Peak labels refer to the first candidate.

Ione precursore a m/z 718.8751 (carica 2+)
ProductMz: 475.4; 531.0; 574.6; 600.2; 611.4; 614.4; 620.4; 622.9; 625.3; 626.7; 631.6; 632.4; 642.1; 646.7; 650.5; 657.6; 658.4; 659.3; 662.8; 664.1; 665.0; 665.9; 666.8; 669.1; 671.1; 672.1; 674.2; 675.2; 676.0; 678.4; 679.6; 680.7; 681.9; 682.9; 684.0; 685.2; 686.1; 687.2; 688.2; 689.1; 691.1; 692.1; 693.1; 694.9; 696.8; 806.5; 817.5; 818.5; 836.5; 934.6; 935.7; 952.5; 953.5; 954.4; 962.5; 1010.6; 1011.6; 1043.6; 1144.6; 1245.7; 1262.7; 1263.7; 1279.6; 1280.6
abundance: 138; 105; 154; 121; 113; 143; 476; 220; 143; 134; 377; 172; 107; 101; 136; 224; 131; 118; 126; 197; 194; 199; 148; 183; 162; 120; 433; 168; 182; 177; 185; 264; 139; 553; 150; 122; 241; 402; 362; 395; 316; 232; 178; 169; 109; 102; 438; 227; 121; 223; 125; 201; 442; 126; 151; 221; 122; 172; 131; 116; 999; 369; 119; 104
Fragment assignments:
475.4: y3
531.0: y9^2+
620.4: b6
631.6: y5 or y11^2+
806.5: b8
817.5: y7
818.5: y7 iso1
934.6: a10
962.5: b10
1043.6: y9-NH3
1144.6: y10-NH3
1245.7: y11-NH3 or b12-NH3
1262.7: y11
1263.7: y11 iso1
Top candidate: SSTTSRVSGVK[Carbamidomethyl]DR [45%]; else SSTTSRVSGVKD[Carbamidomethyl]R [25%]

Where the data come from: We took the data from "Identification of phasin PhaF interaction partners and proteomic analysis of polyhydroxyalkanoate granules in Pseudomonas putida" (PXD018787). Sample: Pseudomonas putida KT2440. Recorded for this sample: strain: KT2440; material: soluble cell lysate, Ni-Sepharose eluate; treatment: His6-PhaF bait pull-down; medium: M63 nitrogen-limited minimal medium with 15 mM sodium octanoate; time: 24 hours; extract: Ni-Sepharose affinity elution. Protease used: trypsin. The mass spectrometer used was LTQ Orbitrap Velos, with CID as the fragmentation method. Expect fragment mass errors of up to 0.5 m/z.